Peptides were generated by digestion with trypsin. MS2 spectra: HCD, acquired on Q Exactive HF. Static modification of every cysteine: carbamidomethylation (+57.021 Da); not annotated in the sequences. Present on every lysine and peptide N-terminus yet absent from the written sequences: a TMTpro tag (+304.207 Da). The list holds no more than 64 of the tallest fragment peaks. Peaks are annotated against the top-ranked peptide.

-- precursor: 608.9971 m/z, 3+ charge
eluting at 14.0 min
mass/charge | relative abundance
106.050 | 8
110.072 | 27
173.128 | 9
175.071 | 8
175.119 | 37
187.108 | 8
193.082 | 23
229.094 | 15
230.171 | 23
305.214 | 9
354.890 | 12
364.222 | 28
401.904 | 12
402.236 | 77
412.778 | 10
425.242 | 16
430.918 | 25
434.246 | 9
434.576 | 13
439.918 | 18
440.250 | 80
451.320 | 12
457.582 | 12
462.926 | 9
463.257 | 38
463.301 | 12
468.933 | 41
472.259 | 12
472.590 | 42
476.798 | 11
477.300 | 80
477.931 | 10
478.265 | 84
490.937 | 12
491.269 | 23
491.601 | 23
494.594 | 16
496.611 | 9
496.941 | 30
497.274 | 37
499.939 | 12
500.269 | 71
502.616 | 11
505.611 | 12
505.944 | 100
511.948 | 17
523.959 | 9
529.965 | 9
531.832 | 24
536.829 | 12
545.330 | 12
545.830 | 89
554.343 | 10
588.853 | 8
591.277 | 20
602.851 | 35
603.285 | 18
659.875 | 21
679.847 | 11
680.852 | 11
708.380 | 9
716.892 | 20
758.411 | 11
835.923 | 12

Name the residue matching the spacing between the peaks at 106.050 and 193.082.
A residue mass of 87.032, that of serine (S), matches the observed gap of 87.032.

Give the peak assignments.
106.05 (y(1)) | 193.08 (y(2)) | 412.78 (b(2)++) | 477.30 (b(3)++) | 545.83 (b(4)++) | 602.85 (b(5)++) | 659.88 (b(6)++) | 716.89 (b(7)++) | 175.07 (y(2)-H2O) | 536.83 (b(4)-H2O++) | 708.38 (b(7)-NH3++) | 758.41 (b(8)-H2O++) | 110.07 (Imm-H) | 305.21 (intact tag)

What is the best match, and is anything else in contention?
{"SKEHNNNTVSS": "99%"}

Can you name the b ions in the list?
b2, b3, b4, b5, b6 and b7.

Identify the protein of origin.
Vacuolar protein sorting-associated protein 51 homolog (VPS51, Q0WQ75), residues 770 to 780 (not unique: other genes encoding it, 1).

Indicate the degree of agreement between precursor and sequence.
Computed m/z 608.9947, giving +3.9 ppm error.